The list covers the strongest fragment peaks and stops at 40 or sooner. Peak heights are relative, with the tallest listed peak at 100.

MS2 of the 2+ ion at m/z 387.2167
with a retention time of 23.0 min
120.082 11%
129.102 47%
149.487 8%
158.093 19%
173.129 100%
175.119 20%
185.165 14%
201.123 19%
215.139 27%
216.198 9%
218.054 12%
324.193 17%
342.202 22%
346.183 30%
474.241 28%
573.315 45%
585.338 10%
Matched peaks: 158.09 (y(1)-NH3) | 173.13 (a(2)) | 175.12 (y(1)) | 201.12 (b(2)) | 346.18 (y(4)) | 474.24 (y(5)) | 573.32 (y(6))
Candidate: SIVQGGGR (confidence 98%)
Mods: none
Precursor error: -0.4 ppm
Share of listed intensity explained: 60%
Cleavages seen: 4 of 7
Order not fixed by the main ion series: S1-I2

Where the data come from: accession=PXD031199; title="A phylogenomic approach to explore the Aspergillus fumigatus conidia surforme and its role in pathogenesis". Conditions of this sample: material: conidial surface peptides (trypsin shaving); medium: potato dextrose agar. For digestion, trypsin was used. The mass spectrometer used for acquisition was Q Exactive HF.